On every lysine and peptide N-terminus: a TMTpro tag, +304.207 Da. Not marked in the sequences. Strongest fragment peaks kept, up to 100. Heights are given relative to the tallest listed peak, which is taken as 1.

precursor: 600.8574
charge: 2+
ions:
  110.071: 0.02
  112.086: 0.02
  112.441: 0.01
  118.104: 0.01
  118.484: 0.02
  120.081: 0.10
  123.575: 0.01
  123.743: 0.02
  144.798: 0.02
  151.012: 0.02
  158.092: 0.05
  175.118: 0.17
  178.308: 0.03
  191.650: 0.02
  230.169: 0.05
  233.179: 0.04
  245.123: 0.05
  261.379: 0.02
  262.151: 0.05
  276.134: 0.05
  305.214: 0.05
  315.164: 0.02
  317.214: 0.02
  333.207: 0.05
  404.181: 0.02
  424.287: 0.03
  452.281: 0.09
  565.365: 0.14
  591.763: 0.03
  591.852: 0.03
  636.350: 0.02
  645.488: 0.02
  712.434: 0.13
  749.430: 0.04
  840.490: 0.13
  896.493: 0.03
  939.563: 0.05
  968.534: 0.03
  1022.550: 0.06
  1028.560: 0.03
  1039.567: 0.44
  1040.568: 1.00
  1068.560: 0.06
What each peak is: 175.12 (y1 +R); 262.15 (y2 +S); 636.35 (y5 +FQV); 749.43 (y6 +L); 452.28 (b1 +F); 565.37 (b2 +L); 712.43 (b3 +F); 840.49 (b4 +Q); 939.56 (b5 +V); 158.09 (y1-NH3); 245.12 (y2-NH3); 424.29 (a1); 591.85 (parent-H2O 2+); 315.16 (internal-QVS); 112.09 (imm(R-NH3)); 120.08 (imm(F)); 305.21 (intact tag)
Best candidate: FLFQVSR
Certainty: very strong
Close rivals: none
PTMs: only the fixed ones
Elemental formula: C51[13C]7H90N12[15N]2O13
Monoisotopic mass: 1199.6987 Da
Error: +1.3 ppm
Intensity explained: 36%
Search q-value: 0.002
Stretches of unproven order: none

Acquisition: This one is from Mus musculus. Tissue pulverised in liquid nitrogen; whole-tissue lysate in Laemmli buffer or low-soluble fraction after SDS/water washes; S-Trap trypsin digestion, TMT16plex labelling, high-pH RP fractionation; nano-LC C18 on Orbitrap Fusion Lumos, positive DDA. Sample details: strain: C57BL/6J; genotype: wild type; mixed in run: ages 6, 15, 24 and 30 months. Proteins were subjected to digestion with trypsin. Mass spectrometer: Orbitrap Fusion Lumos.